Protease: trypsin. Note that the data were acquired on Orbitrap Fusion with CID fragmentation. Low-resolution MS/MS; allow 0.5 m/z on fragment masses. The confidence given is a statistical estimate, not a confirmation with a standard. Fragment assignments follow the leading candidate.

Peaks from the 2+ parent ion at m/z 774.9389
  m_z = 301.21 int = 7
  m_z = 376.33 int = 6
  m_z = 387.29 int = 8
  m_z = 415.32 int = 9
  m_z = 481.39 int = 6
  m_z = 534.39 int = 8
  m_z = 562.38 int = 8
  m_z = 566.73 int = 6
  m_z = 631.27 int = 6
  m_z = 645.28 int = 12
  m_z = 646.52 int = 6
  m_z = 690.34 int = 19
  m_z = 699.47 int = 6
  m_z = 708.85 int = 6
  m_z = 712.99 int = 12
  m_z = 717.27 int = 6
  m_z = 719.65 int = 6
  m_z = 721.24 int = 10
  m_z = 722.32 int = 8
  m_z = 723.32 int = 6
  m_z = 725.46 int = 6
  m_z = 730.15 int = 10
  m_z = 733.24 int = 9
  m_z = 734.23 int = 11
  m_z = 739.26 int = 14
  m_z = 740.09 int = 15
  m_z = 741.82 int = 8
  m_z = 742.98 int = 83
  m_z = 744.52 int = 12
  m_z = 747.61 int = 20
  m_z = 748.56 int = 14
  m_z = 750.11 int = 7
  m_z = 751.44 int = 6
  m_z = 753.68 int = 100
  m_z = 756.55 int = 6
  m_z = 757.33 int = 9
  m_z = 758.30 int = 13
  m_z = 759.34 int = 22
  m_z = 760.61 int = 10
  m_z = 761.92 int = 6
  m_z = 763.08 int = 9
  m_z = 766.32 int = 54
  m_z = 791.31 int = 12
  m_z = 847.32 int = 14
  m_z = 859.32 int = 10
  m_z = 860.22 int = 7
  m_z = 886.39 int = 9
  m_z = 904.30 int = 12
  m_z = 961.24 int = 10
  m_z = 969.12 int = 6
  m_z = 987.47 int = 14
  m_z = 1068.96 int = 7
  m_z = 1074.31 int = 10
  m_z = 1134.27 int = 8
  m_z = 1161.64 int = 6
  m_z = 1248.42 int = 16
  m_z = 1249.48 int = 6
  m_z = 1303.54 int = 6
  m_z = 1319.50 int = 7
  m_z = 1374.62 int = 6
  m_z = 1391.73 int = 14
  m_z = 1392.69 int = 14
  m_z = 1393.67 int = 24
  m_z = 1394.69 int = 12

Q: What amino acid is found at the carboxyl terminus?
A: Arginine, i.e. R.

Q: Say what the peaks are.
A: y7 = 645.28, y8 +I = 758.30, y9 +T = 859.32, y10 +Q = 987.47, y11 +F = 1134.27, y12 +N = 1248.42, b1 +[TMT6plex]-A = 301.21, b2 +N = 415.32, b3 +F = 562.38, b4 +Q = 690.34, b5 +T = 791.31, b6 +I = 904.30, b7 +G = 961.24, b8 +L = 1074.31, b9 +S = 1161.64, b11 +AA = 1303.54, b12 +A = 1374.62, b6-H2O = 886.39, a2 = 387.29, a3 = 534.39, y9 iso1 = 860.22, y12 iso1 = 1249.48

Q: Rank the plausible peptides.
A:
  [TMT6plex]-ANFQTIGLSAAAR	0.99

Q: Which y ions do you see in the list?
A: y7, y8, y9, y10, y11 and y12.

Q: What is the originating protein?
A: Intestinal-type alkaline phosphatase (ALPI, P09923), residues 124 to 136.

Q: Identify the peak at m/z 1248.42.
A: For m/z 1248.42, the assignment is y12: the last 12 residues (NFQTIGLSAAAR), charge 1+.

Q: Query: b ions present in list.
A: b1, b2, b3, b4, b5, b6, b7, b8, b9, b11 and b12.